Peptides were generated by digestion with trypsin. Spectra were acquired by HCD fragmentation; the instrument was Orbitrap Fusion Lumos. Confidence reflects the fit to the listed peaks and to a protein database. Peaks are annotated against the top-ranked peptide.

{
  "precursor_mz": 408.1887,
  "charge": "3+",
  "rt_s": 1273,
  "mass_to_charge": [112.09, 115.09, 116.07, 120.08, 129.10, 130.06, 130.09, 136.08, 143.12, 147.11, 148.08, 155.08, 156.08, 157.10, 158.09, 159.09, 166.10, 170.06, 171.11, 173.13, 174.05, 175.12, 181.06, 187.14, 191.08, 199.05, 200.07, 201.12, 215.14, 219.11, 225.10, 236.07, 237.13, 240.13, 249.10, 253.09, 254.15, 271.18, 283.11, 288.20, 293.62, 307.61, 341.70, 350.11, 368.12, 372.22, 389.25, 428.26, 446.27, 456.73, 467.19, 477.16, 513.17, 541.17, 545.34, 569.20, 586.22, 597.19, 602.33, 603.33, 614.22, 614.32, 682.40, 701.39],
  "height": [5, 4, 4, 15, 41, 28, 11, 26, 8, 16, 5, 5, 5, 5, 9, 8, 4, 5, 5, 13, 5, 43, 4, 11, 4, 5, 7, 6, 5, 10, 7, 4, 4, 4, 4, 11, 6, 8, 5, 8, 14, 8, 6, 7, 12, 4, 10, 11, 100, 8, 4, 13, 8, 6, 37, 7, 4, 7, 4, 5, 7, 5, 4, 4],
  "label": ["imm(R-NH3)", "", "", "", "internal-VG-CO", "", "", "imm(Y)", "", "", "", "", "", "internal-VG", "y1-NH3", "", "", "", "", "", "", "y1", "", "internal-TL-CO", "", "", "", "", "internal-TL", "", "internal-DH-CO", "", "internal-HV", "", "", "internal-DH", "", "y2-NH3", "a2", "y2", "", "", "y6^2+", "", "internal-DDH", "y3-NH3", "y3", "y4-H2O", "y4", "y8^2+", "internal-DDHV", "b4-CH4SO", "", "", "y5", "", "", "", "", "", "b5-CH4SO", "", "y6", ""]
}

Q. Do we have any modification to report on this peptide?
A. Yes, this peptide carries oxidation on M1.

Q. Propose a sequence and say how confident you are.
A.
* M[+15.9949]YDDHVGTLR - firm

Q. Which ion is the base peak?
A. The ion observed at m/z 446.27 is y4. It represents the last 4 residues (GTLR), charge 1+.